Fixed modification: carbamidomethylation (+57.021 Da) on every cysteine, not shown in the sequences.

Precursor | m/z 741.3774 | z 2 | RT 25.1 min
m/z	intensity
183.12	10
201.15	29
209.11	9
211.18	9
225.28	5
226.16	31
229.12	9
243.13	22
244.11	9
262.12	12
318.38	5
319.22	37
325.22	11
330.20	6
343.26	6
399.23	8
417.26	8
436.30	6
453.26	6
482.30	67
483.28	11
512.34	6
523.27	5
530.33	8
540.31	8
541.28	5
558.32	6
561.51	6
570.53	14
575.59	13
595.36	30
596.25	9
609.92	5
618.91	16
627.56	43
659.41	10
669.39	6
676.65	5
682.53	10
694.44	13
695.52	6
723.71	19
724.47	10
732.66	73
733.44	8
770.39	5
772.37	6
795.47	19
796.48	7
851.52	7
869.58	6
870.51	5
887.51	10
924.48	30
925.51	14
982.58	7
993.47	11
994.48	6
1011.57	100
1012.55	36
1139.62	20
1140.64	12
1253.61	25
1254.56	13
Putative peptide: EVNKSETVIYGDK
Probability: 99%
Next best: none found
Mods: none
Elemental formula: C64H104N16O24
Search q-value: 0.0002
Observed mass: 1480.740 Da
Assigned peaks:
183.12	10	?
201.15	29	a2
209.11	9	?
211.18	9	b2-H2O
225.28	5	?
226.16	31	?
229.12	9	b2
243.13	22	?
244.11	9	?
262.12	12	y2
318.38	5	?
319.22	37	y3
325.22	11	b3-H2O
330.20	6	?
343.26	6	b3
399.23	8	?
417.26	8	?
436.30	6	?
453.26	6	b4-H2O
482.30	67	y4
483.28	11	y4 isotope
512.34	6	?
523.27	5	?
530.33	8	a5
540.31	8	b5-H2O
541.28	5	?
558.32	6	b5
561.51	6	y10-H2O++
570.53	14	y10++
575.59	13	?
595.36	30	y5
596.25	9	y5 isotope
609.92	5	?
618.91	16	?
627.56	43	y11++
659.41	10	a6 or b12-H2O++
669.39	6	b6-H2O
676.65	5	?
682.53	10	?
694.44	13	y6
695.52	6	y6 isotope
723.71	19	?
724.47	10	?
732.66	73	p-H2O++
733.44	8	?
770.39	5	b7-H2O
772.37	6	?
795.47	19	y7
796.48	7	y7 isotope
851.52	7	?
869.58	6	b8-H2O
870.51	5	?
887.51	10	b8
924.48	30	y8
925.51	14	y8 isotope
982.58	7	b9-H2O
993.47	11	y9-H2O
994.48	6	?
1011.57	100	y9
1012.55	36	y9 isotope
1139.62	20	y10
1140.64	12	y10 isotope
1253.61	25	y11
1254.56	13	y11 isotope

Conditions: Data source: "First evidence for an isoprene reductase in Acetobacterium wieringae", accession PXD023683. Protein cleavage by trypsin. Instrument and fragmentation method: Orbitrap Fusion Lumos, HCD. The fragment scans are low resolution (about ±0.5 m/z).